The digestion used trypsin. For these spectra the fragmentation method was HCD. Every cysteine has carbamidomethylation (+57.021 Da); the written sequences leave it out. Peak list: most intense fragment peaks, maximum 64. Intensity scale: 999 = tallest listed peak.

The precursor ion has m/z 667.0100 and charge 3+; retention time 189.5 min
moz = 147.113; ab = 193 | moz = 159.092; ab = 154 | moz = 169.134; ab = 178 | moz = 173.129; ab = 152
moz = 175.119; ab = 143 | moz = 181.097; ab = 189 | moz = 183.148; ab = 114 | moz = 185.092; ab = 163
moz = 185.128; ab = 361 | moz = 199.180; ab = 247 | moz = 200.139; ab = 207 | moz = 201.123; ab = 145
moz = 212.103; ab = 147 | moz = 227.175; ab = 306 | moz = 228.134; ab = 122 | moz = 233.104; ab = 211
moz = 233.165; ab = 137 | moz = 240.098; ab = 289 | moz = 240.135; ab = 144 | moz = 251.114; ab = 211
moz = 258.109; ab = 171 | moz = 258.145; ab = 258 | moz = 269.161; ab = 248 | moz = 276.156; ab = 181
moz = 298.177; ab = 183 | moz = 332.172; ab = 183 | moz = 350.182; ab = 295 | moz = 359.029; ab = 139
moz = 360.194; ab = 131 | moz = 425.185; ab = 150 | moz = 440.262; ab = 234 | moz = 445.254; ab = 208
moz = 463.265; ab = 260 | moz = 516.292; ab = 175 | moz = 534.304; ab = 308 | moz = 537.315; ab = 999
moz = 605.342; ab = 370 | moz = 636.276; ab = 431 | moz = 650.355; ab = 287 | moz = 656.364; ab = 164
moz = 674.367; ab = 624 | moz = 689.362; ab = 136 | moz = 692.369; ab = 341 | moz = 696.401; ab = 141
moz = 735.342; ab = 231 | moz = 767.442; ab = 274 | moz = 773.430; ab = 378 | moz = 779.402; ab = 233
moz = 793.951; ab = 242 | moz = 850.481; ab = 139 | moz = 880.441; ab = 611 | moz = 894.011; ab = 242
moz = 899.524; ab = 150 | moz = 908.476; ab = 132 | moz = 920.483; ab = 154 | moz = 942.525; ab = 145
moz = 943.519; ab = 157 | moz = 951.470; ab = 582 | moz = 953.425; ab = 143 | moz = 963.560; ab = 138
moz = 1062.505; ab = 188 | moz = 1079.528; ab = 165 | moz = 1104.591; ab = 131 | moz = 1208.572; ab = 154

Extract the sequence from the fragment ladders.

The precursor is at m/z 667.0100, its charge is 3+, and its neutral mass is 1998.008 Da.

Start at 19.018 (water plus a proton) and follow the y series from the C-terminus:
y1 147.113: +128.095 = K
y2 276.156: +129.043 = E
y ion 650.355: +374.199 = residues not identified by this step
y ion 779.402: +129.047 = E
y ion 880.441: +101.039 = T
y ion 951.470: +71.029 = A
y ion 1079.528: +128.058 = Q
y ion 1208.572: +129.044 = E
From the last y ion to the intact peptide (MH+): 790.44 = residues not identified by this step

We read the b series from the N-terminus, starting from a proton (1.007):
b2 251.114: +250.107 = maybe S + Y; order not shown
b3 350.182: +99.068 = V
b4 463.265: +113.083 = L/I
b5 534.304: +71.039 = A
b6 605.342: +71.038 = A
b7 692.369: +87.027 = S
b9 920.483: +228.114 = maybe D + L/I, or E + V; order not shown

b 692.369 plus y 1208.572 differs from the neutral mass plus two protons by 99.08 = V

Sequence with mass gaps: [250.107 Da]VLAASVEQATE[374.199 Da]EK. Any L could be I.

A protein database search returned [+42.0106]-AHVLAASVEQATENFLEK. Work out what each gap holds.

- [+42.0106]-AH: calculated 250.107, observed 250.107
- NFL: calculated 374.195, observed 374.199
The peptide's calculated mass is 1998.006 Da.

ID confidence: high
Identified fragments: 674.367 = b7-H2O | 880.441 = y7 | 951.470 = y8 | 773.430 = b8-H2O | 605.342 = b6 | 185.128 = int LA | 692.369 = b7 | 534.304 = b5 | 350.182 = b3 | 240.098 = int EQ-H2O | 650.355 = y5 | 463.265 = b4 | 258.145 = y2-H2O | 779.402 = y6 | 233.104 = b2-H2O | 251.114 = b2 | 445.254 = b4-H2O | 147.113 = y1 | 1062.505 = y9-NH3 | 332.172 = b3-H2O | 276.156 = y2 | 516.292 = b5-H2O | 258.109 = int EQ | 1079.528 = y9 | 920.483 = b9 | 1208.572 = y10